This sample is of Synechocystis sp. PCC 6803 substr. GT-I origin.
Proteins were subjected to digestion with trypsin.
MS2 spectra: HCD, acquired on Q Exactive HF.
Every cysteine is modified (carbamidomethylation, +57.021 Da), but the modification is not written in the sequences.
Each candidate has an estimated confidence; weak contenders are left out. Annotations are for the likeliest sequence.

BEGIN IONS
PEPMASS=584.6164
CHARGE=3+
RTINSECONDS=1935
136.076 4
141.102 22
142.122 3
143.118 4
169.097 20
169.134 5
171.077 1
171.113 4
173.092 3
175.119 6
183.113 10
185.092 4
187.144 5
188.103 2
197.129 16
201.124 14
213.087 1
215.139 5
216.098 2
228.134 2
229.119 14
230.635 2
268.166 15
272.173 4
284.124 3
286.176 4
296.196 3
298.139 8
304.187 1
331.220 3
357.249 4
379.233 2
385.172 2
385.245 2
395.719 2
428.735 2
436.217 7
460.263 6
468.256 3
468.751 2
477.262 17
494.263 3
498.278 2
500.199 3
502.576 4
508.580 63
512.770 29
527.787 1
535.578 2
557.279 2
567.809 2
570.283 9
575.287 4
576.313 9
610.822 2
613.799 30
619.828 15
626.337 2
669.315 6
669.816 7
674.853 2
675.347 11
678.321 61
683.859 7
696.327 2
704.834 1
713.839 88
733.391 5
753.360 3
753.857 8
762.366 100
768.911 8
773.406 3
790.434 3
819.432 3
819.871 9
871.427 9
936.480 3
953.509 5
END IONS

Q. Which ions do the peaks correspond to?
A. y1 +R = 175.119, y2 +P = 272.173, y6 = 790.434, y6(2+) = 395.719, y8(2+) +AY = 512.770, y9(2+) +D = 570.283, y10(2+) +S = 613.799, y11(2+) +E = 678.321, y12(2+) +A = 713.839, y13(2+) +P = 762.366, y13(3+) = 508.580, b2 +ID = 229.119, y4-NH3 = 498.278, y5-NH3 = 626.337, y6-NH3 = 773.406, y11-H2O(2+) = 669.315, y12-H2O(2+) = 704.834, y13-H2O(2+) = 753.360, y13-NH3(2+) = 753.857, a2 = 201.124, internal-PA-CO = 141.102, internal-PA = 169.097, internal-DP-CO = 185.092, internal-QS-CO = 188.103, internal-DP = 213.087, internal-QS = 216.098, internal-DPA = 284.124, internal-PAE = 298.139, internal-PAES = 385.172, internal-PAESD = 500.199, imm Y = 136.076, y11-H2O(2+) 13C = 669.816

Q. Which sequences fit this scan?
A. IDPAESDAYFQSRPR [0.99]